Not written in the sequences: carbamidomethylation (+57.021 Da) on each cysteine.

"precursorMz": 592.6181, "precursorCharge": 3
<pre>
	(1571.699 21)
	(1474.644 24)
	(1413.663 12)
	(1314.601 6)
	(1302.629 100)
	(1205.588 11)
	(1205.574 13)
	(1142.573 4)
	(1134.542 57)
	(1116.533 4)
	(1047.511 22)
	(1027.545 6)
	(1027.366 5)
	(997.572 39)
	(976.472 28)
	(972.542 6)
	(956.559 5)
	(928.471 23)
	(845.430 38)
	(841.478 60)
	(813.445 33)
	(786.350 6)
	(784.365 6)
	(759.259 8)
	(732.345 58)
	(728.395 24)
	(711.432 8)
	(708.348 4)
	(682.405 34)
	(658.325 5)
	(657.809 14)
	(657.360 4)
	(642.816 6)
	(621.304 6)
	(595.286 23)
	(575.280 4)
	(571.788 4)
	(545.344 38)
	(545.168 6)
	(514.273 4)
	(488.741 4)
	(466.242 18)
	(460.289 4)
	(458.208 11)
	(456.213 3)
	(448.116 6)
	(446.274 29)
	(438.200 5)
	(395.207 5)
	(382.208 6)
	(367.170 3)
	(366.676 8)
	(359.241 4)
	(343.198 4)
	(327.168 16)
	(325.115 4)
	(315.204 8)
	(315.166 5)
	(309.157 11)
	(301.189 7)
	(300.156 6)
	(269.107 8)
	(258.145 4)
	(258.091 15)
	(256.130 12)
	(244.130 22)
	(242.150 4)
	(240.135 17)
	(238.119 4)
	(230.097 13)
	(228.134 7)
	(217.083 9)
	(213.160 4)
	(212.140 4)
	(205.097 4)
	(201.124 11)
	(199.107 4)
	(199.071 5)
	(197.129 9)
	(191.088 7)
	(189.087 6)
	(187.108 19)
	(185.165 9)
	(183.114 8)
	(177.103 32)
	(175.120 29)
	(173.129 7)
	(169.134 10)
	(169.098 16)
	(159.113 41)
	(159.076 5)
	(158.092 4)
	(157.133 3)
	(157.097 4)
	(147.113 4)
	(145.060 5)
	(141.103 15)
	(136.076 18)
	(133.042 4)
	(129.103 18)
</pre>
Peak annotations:
136.076: imm. Y
145.060: b2
158.092: y1-17
175.120: y1
238.119: internal-PAS-18
240.135: b3-18
256.130: internal-PAS
258.145: b3
327.168: b4-18
366.676: y6^2
395.207: y3
456.213: b5-18
458.208: internal-PASAM
466.242: y4
488.741: y8^2
595.286: y5
642.816: y12-18^2
732.345: y6
845.430: y7
976.472: y8
1047.511: y9
1116.533: y10-18
1134.542: y10
1205.574: y11
1302.629: y12
1413.663: y13-18
Best hit: GSLSEPASAMLHEAGYR
P(correct): 99%
Modifications: none | Chemical formula: C75H118N22O26S | Theoretical neutral mass: 1774.8308 Da | Error: +0.9 ppm | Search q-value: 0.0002 | Protein match: ATP phosphoribosyltransferase (hisG, A0ABY3ZBY5) | Position in protein: 10-26 | Taxon: Streptomyces rimosus | Observed mass: 1774.832 Da | Order not shown by the fragments: G1-S2, S4-E5, G15-Y16

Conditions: Sample source (organism): Streptomyces rimosus subsp. rimosus. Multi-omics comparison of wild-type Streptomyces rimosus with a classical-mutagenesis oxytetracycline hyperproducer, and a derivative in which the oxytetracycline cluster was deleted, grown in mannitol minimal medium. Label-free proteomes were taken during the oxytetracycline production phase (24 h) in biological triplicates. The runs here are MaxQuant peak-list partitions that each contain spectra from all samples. Experimental condition: material: cells. Protein digestion was performed with trypsin. Instrument: Q Exactive HF. These are deconvoluted peaks, so an ion of higher charge, the precursor included, can appear at its 1+ m/z.